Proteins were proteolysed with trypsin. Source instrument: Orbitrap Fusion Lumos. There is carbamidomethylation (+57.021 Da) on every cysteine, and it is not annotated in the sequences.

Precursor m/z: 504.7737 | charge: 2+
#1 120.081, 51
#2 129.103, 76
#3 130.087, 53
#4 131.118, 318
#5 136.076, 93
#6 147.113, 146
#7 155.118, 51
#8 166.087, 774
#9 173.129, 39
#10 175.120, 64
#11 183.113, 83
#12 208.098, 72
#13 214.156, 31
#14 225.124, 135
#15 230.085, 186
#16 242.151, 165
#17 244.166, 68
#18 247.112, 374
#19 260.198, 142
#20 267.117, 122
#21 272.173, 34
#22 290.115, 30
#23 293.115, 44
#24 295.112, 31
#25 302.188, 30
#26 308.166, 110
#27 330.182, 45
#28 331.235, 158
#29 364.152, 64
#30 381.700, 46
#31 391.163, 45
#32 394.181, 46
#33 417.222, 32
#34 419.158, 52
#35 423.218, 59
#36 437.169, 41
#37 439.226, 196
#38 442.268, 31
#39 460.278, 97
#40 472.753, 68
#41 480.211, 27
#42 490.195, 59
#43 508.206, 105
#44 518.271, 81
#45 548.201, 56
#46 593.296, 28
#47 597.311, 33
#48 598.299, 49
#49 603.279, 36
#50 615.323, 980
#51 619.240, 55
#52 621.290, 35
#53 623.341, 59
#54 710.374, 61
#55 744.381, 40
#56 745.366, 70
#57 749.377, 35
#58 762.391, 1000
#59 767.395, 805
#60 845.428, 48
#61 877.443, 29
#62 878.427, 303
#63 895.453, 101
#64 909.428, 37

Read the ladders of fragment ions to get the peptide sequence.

The precursor sits at m/z 504.7737 with charge 2+, so the neutral mass is 1007.533 Da.

The y-ion series, read from the C-terminus, with a start of 19.018 (water plus a proton):
y1 147.113: +128.095 = K
y2 260.198: +113.085 = L/I
y3 331.235: +71.037 = A
y4 460.278: +129.043 = E
y5 623.341: +163.063 = Y
y6 710.374: +87.033 = S
y7 767.395: +57.021 = G
y8 895.453: +128.058 = Q
What remains between the final y ion and the whole peptide (MH+)? 113.09 = L/I

The peptide that matches is LQGSYEALK, with a calculated mass of 1007.529 Da. Telling L from I takes more than these masses.

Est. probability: 99%
Interpreted peaks:
y1-H2O	129.103
y1-NH3	130.087
immonium Y	136.076
y1	147.113
a2	214.156
b2-NH3	225.124
b2	242.151
y2	260.198
y3	331.235
internal YEA	364.152
internal GSYE	437.169
y8-H2O(2+)	439.226
y4-H2O	442.268
y4	460.278
y5	623.341
y6	710.374
y7	767.395
y8-H2O	877.443
y8-NH3	878.427
y8	895.453